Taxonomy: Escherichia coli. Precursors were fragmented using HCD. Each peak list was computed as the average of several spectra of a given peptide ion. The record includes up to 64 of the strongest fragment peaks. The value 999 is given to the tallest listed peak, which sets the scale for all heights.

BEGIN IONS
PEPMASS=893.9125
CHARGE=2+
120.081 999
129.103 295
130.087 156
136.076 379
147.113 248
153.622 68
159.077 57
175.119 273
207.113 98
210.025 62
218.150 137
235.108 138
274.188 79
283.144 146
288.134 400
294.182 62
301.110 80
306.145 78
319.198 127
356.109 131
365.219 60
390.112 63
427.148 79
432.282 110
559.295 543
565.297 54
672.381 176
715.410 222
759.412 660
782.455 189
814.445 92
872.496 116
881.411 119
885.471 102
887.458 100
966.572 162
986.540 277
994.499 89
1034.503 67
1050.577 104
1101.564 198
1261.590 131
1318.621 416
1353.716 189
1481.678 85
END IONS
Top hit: ASFYGC[Carbamidomethyl]DNISIGNNVR (prob. 99%)
Modifications: carbamidomethylation on C6; Formula: C75H115N23O26S; Monoisotopic mass: 1785.8104 Da; Explained intensity: 61%
Fragment assignments: immonium F = 120.081 | immonium Y = 136.076 | b2 = 159.077 | y1 = 175.119 | int SF-CO = 207.113 | int SF = 235.108 | y2 = 274.188 | b3-H2O = 288.134 | b3 = 306.145 | int C[Carbamidomethyl]DN = 390.112 | y5 = 559.295 | y6 = 672.381 | y7 = 759.412 | y8 = 872.496 | y9 = 986.540 | y10 = 1101.564 | y11 = 1261.590 | y12 = 1318.621 | y13 = 1481.678